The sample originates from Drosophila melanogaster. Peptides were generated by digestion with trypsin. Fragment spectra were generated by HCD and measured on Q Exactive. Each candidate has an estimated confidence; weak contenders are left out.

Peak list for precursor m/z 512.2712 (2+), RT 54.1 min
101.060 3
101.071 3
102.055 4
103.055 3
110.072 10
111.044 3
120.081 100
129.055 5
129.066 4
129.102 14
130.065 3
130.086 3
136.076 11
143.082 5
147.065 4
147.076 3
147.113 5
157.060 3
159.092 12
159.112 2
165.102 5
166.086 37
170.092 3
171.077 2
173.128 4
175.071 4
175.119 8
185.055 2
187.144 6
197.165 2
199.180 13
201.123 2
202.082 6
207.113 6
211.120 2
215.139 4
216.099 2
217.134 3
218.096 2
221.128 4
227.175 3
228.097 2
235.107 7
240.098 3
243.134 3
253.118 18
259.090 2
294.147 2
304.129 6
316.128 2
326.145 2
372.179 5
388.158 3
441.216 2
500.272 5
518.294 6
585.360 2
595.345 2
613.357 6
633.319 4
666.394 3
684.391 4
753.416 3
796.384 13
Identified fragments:
m/z 166.086: y1
m/z 253.118: y2
m/z 500.272: b4
m/z 613.357: b5
m/z 684.391: b6
m/z 235.107: y2-H2O
m/z 595.345: b5-H2O
m/z 753.416: b7-H2O
m/z 585.360: a5
m/z 147.076: internal SS-CO
m/z 157.060: internal SS-H2O
m/z 175.071: internal SS
m/z 215.139: internal LE-CO
m/z 243.134: internal LE
m/z 259.090: internal EE
m/z 372.179: internal LEE
m/z 102.055: Imm-E
m/z 120.081: Imm-F
Assignment: KLEEIASSF
Match confidence: near certain, 99%
Mods: none
Elemental formula: C46H74N10O16
Calculated monoisotopic mass: 1022.5284 Da
Intensity explained: 50%
Backbone bonds with an ion: 5 of 8
Specificity: one end was not made by the enzyme
Order not fixed by the main ion series: K1-E4